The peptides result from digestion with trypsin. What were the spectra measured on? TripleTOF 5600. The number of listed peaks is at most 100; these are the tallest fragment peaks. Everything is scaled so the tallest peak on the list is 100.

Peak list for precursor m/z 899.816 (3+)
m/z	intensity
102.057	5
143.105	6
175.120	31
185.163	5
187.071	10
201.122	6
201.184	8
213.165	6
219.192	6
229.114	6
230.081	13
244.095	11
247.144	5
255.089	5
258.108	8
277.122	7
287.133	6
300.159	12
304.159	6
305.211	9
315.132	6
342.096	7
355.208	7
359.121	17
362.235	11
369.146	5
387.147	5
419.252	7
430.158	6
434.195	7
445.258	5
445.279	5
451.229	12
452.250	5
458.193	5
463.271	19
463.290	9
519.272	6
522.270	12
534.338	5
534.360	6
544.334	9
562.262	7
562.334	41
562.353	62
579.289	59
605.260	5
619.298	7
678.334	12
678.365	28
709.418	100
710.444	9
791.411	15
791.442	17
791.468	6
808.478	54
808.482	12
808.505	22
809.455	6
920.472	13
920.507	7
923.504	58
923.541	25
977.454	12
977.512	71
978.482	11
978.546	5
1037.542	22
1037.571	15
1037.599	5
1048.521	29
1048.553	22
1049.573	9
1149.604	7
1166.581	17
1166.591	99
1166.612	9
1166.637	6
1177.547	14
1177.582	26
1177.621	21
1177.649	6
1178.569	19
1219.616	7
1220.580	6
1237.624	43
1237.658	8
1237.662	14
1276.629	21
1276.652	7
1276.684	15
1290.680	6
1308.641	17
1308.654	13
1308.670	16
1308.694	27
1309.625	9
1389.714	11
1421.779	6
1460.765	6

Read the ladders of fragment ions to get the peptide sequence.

Precursor at m/z 899.816 and 3+, hence neutral mass 2696.426 Da.

Starting from water plus a proton (19.018), the y series reads from the C-terminus:
y1 175.120: +156.102 = R
y2 304.159: +129.039 = E
y3 451.229: +147.070 = F
y4 522.270: +71.041 = A
y5 579.289: +57.019 = G
y6 678.365: +99.076 = V
y7 791.442: +113.077 = L/I
y8 920.472: +129.030 = E
y9 977.512: +57.040 = G
y10 1048.553: +71.041 = A
y11 1177.582: +129.029 = E
y12 1276.652: +99.070 = V
y14 1460.765: +184.113 = a gap that fits A + L/I (order open)
What remains between the final y ion and the whole peptide (MH+)? 1236.67 = an unassigned stretch

From the N-terminus, the b series, with one proton (1.007) as its origin:
b1 362.235: +361.228 = G with the terminal +304.21
b2 463.290: +101.055 = T
b3 562.353: +99.063 = V
b4 709.418: +147.065 = F
b5 808.482: +99.064 = V
b6 923.504: +115.022 = D
b8 1166.591: +243.087 = a gap that fits D + Q, or E + N, or G + W (order open)
b9 1237.624: +71.033 = A
b10 1308.670: +71.046 = A

Across the two ladders, b 1308.670 to the complement of y 1276.652: 113.12 = L/I

These singly charged ions give only part of the sequence: [iTRAQ8plex]-GTVFVD<gap 243.087>AALVEAGELVGAFER. I and L are not distinguished.

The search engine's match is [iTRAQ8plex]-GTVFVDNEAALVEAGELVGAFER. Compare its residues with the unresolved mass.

NE accounts for the 243.087 gap (calc. 243.086).
Total: 2696.396 Da calculated, 2696.426 Da from the precursor.

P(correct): 99%
Fragment assignments:
ion	m/z
y1	175.12
int(GE)	187.07
int(TV)	201.12
int(NE)	244.10
int(VF)	247.14
int(EAG)	258.11
y2-17	287.13
y2	304.16
cleaved tag	305.21
int(NEA)	315.13
int(DNE)	359.12
b1	362.24
int(DNEA)	430.16
y3-17	434.20
b2-18	445.28
y3	451.23
b2	463.29
y4	522.27
a3	534.36
b3-18	544.33
y5-17	562.26
b3	562.35
y5	579.29
y6	678.37
b4	709.42
y7	791.44
b5	808.48
y8	920.47
b6	923.50
y9	977.51
b7	1037.57
y10	1048.55
b8	1166.59
y11	1177.58
b9-18	1219.62
b9	1237.62
y12	1276.65
b10-18	1290.68
b10	1308.67
y13	1389.71
b11	1421.78
y14	1460.77